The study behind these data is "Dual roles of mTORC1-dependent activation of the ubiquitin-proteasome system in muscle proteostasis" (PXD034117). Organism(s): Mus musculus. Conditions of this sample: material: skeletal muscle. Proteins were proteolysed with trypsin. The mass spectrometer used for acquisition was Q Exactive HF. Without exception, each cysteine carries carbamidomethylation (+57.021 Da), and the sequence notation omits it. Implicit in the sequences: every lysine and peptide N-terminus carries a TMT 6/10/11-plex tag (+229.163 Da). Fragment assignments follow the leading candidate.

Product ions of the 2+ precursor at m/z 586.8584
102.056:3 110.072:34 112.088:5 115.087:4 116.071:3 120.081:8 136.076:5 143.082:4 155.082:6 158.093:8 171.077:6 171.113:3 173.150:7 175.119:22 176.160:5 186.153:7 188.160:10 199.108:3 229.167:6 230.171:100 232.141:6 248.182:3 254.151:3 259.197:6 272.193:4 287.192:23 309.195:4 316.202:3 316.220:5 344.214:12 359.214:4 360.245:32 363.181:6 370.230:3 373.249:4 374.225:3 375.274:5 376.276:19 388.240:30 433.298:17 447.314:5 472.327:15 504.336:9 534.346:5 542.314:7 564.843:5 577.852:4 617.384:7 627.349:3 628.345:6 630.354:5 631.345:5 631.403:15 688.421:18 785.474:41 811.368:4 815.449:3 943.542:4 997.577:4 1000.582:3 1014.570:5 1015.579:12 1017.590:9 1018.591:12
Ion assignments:
intact tag	230.171
a(1)	259.197
b(1)	287.192
y(4)++	316.202
a(2)	360.245
b(2)-H2O	370.230
y(1)	376.276
b(2)	388.240
y(2)	433.298
y(3)	534.346
b(4)	542.314
prec-H2O++	577.852
y(4)	631.403
y(5)	688.421
y(6)	785.474
Peptide matches:
* GTPGPTGK (confidence 99%)
PTMs: only the fixed ones; Calculated mass: 1171.6967 Da; Bond coverage: 7 of 7; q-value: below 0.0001; Source protein: Collagen type V alpha 3 chain (Col5a3, Q9JLI2); Position in protein: 1045-1052; Precursor neutral mass: 1171.702 Da; Order not fixed by the main ion series: none